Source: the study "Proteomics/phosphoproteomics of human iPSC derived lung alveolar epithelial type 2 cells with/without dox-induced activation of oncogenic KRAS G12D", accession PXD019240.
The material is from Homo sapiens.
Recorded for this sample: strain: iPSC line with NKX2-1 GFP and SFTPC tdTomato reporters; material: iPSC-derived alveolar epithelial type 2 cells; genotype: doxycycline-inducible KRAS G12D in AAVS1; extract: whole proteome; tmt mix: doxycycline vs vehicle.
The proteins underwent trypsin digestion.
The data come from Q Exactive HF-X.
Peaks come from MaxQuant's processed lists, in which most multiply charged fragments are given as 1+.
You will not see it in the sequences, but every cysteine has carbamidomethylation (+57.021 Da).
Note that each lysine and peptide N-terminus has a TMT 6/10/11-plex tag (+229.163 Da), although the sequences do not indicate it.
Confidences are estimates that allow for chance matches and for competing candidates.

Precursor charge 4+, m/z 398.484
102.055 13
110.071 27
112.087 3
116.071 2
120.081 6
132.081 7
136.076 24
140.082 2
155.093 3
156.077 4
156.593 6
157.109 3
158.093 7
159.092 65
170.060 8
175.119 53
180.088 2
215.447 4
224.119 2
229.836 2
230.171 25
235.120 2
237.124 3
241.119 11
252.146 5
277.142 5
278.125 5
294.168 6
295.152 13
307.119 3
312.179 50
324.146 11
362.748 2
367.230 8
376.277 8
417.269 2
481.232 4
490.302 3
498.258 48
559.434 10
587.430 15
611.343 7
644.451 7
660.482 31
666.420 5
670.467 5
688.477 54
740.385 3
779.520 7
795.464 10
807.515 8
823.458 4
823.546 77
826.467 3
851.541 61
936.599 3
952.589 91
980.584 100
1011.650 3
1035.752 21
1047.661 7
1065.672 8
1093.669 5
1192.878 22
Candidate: KTYEIWHR
Estimated confidence: 99%
Modifications: only the fixed ones; Calculated mass: 1589.9084 Da; Cleavages seen: 7 of 7; Source protein: Chromodomain-helicase-DNA-binding protein 4 (CHD4, Q14839); Precursor neutral mass: 1589.907 Da; Order not shown by the fragments: none
Explained peaks:
b4	980.584
a4	952.589
a3	823.546
imm(W)	159.092
b3	851.541
b2	688.477
y1	175.119
y2	312.179
y3	498.258
a2	660.482
imm(H)	110.071
intact tag	230.171
imm(Y)	136.076
b1	587.430
imm(E)	102.055
y2-NH3	295.152
WH internal	324.146
y3-NH3^2+	241.119
a1	559.434
a5	1065.672
y1-NH3	158.093
y4	611.343
y2-H2O	294.168
y2^2+	156.593
b5	1093.669
b2-H2O	670.467
y3-NH3	481.232
y1-H2O	157.109
imm(R-NH3)	112.087
y5	740.385
b3-H2O^2+	417.269